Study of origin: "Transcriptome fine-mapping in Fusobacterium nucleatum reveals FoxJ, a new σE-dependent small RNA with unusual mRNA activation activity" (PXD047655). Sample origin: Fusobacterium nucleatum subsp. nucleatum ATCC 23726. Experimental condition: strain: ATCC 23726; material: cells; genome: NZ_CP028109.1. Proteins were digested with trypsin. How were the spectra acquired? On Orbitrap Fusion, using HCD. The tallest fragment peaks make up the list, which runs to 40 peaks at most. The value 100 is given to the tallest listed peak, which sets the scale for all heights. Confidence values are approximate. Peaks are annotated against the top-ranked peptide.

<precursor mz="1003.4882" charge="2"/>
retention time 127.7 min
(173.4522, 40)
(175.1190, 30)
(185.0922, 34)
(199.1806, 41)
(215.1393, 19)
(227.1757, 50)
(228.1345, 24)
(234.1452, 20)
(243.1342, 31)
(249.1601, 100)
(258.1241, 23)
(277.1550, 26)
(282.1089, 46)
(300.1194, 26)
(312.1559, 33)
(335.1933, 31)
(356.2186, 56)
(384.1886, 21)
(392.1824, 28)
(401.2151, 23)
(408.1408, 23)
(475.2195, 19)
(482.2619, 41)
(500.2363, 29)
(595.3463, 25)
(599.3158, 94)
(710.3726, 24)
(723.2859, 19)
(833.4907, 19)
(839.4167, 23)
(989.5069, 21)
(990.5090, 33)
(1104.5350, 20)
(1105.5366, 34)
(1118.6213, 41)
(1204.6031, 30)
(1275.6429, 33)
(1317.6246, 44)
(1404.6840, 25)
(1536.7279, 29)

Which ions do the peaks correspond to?
  234.1452 y2
  335.1933 y3
  482.2619 y4
  595.3463 y5
  710.3726 y6
  839.4167 y7
  1317.6246 y11
  277.1550 b2
  392.1824 b3
  249.1601 a2
  282.1089 internal DPS-18
  300.1194 internal DPS
  408.1408 internal YED
  500.2363 internal PSISD

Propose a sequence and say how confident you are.
YIDPSISDIYEDIFTSK (99%)
Further peaks fit a co-eluting peptide: ILELMEAVDNYIPTPER [z=2] - y1 175.1190, b2 227.1757, b3 356.2186, y3 401.2151, y5 599.3158, y8 989.5069, y9 1104.5350